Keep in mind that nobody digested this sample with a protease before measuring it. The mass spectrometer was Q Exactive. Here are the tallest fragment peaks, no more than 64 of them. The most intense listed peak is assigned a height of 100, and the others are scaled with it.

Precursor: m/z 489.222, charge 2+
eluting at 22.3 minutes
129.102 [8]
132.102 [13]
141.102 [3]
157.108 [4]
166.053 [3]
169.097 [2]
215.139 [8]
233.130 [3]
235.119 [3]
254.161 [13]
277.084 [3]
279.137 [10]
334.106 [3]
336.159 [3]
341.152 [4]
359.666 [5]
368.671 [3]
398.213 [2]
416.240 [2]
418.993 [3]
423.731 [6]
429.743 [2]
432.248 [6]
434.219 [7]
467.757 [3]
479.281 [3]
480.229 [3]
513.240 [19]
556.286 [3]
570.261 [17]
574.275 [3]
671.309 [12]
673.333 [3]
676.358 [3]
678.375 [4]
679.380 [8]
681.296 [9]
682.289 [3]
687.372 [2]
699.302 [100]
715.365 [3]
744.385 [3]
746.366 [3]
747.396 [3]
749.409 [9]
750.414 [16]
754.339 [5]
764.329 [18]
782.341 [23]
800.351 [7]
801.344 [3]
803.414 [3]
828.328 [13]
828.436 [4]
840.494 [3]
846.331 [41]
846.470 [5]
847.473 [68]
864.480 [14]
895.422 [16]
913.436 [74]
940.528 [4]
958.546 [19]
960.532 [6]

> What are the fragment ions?
132.102 is y1, 279.137 is y2, 254.161 is b2, 398.213 is b4, 513.240 is b5, 570.261 is b6, 699.302 is b7, 846.331 is b8, 215.139 is y2-CH4SO, 681.296 is b7-H2O, 341.152 is b7-H2O++, 782.341 is b8-CH4SO, 828.328 is b8-H2O, 671.309 is a7, 334.106 is int(GEM[+15.9949])

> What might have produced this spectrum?
RPSGDGEM[+15.9949]L
Confidence: 0.99

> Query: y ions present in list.
y1 and y2.

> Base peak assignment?
That peak, m/z 699.302, is b7: the first 7 residues (RPSGDGE), charge 1+.

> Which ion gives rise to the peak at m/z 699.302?
The ion at m/z 699.302 is b7, corresponding to the first 7 residues (RPSGDGE), charge 1+.

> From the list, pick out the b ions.
b2, b4, b5, b6, b7 and b8.